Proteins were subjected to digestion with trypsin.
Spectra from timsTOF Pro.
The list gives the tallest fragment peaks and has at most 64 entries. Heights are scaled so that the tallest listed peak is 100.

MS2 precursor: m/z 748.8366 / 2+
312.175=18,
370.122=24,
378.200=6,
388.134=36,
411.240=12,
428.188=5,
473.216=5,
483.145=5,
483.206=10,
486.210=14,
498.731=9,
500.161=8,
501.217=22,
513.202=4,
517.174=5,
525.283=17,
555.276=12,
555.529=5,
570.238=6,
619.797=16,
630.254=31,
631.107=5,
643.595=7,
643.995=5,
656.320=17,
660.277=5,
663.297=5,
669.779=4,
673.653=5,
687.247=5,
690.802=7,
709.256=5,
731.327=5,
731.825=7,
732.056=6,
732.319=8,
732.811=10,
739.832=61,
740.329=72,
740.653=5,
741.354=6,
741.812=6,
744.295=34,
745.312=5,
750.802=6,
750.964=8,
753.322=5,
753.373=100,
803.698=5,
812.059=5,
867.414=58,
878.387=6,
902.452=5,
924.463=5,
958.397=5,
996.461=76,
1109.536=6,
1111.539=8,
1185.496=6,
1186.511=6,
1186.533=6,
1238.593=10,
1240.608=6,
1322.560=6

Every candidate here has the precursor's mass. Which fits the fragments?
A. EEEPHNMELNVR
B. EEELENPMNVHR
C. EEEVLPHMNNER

B.

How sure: 0.99
Assigned peaks:
753.373 y_6
996.461 y_8
740.329 precursor-NH3²⁺
739.832 precursor-H2O²⁺
867.414 y_7
388.134 b_3
744.295 b_6
630.254 b_5
370.122 b_3-H2O
501.217 b_4
312.175 y_2
525.283 y_4
656.320 y_5
619.797 y_10²⁺
486.210 ELEN internal
411.240 y_3
555.276 y_9²⁺
1238.593 y_10
483.206 b_4-H2O
498.731 y_8²⁺
1322.560 b_11
1109.536 y_9
1185.496 b_10
473.216 a_4